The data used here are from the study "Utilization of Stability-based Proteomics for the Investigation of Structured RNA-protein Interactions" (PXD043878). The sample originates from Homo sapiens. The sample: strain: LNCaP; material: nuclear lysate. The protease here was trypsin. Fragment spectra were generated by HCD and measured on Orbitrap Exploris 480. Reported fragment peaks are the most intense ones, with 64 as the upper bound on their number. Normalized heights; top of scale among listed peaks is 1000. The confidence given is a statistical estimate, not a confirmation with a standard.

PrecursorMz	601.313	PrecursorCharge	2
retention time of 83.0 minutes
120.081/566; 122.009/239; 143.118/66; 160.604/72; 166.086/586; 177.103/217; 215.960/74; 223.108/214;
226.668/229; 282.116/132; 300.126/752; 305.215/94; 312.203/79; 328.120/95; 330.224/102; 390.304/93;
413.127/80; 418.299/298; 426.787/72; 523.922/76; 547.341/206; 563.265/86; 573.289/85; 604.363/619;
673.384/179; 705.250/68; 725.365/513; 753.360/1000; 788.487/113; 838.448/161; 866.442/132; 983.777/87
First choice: [TMTpro]-IEGC[Methylthio]IIGF - almost certain
Molecular formula: C48[13C]7H89N9[15N]2O14S2; Monoisotopic mass: 1200.6207 Da; Cleavages seen: 7 of 7; Protein: Small nuclear ribonucleoprotein E (SNRPE, P62304); Organism: Homo sapiens; Measured neutral mass: 1200.611 Da; Termini: one end was not made by the enzyme; Order not fixed by the main ion series: none
Fragment ions: 120.081 (imm. F); 166.086 (y1); 223.108 (y2); 305.215 (tag ion); 390.304 (a1); 418.299 (b1); 547.341 (b2); 604.363 (b3); 725.365 (a4); 753.360 (b4); 838.448 (a5); 866.442 (b5)